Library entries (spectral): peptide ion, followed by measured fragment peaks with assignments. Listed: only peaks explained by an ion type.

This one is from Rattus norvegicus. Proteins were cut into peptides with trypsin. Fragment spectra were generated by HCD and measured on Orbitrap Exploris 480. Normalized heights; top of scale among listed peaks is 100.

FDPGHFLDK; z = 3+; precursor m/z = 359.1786
<peaks>
	{120.081, 100} [immonium F]
	{407.217, 27} [y7 2+]
	{235.108, 16} [a2]
	{110.071, 14} [immonium H]
	{129.102, 14} [y1-H2O]
	{147.113, 13} [y1]
	{716.373, 13} [y6]
	{130.086, 11} [y1-NH3]
	{262.140, 9} [y2]
	{522.292, 8} [y4]
	{330.179, 8} [y5 2+]
	{292.140, 7} [int PGH]
	{263.103, 6} [b2]
	{342.156, 5} [int GHF]
	{659.347, 5} [y5]
	{667.321, 5} [int PGHFLD]
	{439.209, 5} [int PGHF]
	{195.089, 4} [int GH]
	{155.082, 4} [int PG]
	{375.224, 4} [y3]
	{285.135, 4} [int HF]
	{513.246, 3} [int HFLD]
	{398.214, 3} [y7-H2O 2+]
	{552.295, 2} [int PGHFL]
	{127.087, 2} [int PG-CO]
	{271.814, 2} [y7 3+]
	{244.130, 2} [y2-H2O]
	{455.242, 2} [int GHFL]
	{257.139, 1} [int HF-CO]
	{464.732, 1} [y8 2+]
	{554.236, 1} [b5]
</peaks>
Estimated probability: 0.99

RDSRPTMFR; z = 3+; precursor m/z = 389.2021
<peaks>
	{447.734, 100} [y7 2+]
	{120.081, 75} [immonium F]
	{175.119, 64} [y1]
	{272.136, 47} [b2]
	{505.247, 42} [y8 2+]
	{383.527, 42} [parent-NH3 3+]
	{651.324, 33} [y5]
	{258.136, 32} [b4 2+]
	{554.277, 21} [y4]
	{326.165, 18} [y5 2+]
	{498.237, 18} [b4-NH3]
	{322.188, 12} [y2]
	{112.087, 11} [immonium R-NH3]
</peaks>
Estimated probability: 0.99

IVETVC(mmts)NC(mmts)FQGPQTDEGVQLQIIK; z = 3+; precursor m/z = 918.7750
<peaks>
	{120.081, 100} [immonium F]
	{185.165, 80} [a2]
	{898.582, 79} [y8]
	{213.160, 74} [b2]
	{147.113, 67} [y1]
	{1243.702, 65} [y11]
	{742.486, 62} [y6]
	{1142.643, 61} [y10]
	{1525.815, 52} [y14]
	{1027.614, 49} [y9]
	{260.197, 44} [y2]
	{734.908, 39} [y13 2+]
	{129.102, 36} [y1-H2O]
	{226.119, 36} [int PQ]
	{763.414, 35} [y14 2+]
	{425.239, 32} [b4-H2O]
	{242.151, 32} [int QL]
	{501.343, 31} [y4]
	{524.309, 30} [b5-H2O]
	{443.250, 28} [b4]
	{373.281, 26} [y3]
	{614.427, 26} [y5]
	{130.086, 25} [y1-NH3]
	{1468.806, 22} [y13]
	{187.144, 22} [y3 2+]
	{725.895, 20} [y13-H2O 2+]
	{342.202, 20} [b3]
	{283.141, 19} [int QGP]
	{841.553, 18} [y7]
</peaks>
Estimated probability: 0.99

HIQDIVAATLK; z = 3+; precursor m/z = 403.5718
<peaks>
	{494.236, 100} [b4]
	{503.319, 67} [y5]
	{607.319, 46} [b5]
	{602.387, 41} [y6]
	{251.150, 29} [b2]
	{147.113, 26} [y1]
	{110.071, 23} [immonium H]
	{432.282, 20} [y4]
	{129.102, 18} [y1-H2O]
	{260.197, 16} [y2]
	{223.156, 16} [a2]
	{244.130, 14} [int AAT]
	{579.328, 13} [a5]
	{361.247, 13} [y3]
	{361.195, 10} [b3-H2O]
	{226.119, 10} [int AAT-H2O]
	{130.086, 9} [y1-NH3]
	{379.210, 9} [b3]
	{171.113, 6} [int VA]
	{143.118, 5} [int VA-CO]
	{485.310, 5} [y5-H2O]
	{242.150, 4} [int IQ]
	{414.273, 4} [y4-H2O]
	{247.622, 4} [b4 2+]
	{301.699, 3} [y6 2+]
</peaks>
Estimated probability: 0.99

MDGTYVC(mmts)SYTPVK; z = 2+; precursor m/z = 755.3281
<peaks>
	{843.374, 100} [y7]
	{942.442, 75} [y8]
	{343.234, 65} [y3]
	{1105.507, 64} [y9]
	{247.075, 37} [b2]
	{1263.577, 33} [y11]
	{136.076, 27} [immonium Y]
	{1378.602, 24} [y12]
	{694.377, 23} [y6]
	{387.133, 21} [b4-H2O]
	{444.281, 21} [y4]
	{304.094, 20} [b3]
	{147.113, 19} [y1]
	{219.080, 16} [a2]
	{159.077, 15} [int GT]
	{405.143, 15} [b4]
	{129.102, 11} [y1-H2O]
	{131.081, 11} [int GT-CO]
	{1206.556, 11} [y10]
	{274.102, 10} [int DGT]
	{256.093, 10} [int DGT-H2O]
	{197.128, 9} [int PV]
	{169.133, 8} [int PV-CO]
	{550.195, 8} [b5-H2O]
	{377.148, 8} [a4]
	{130.087, 8} [y1-NH3]
</peaks>
Estimated probability: 0.99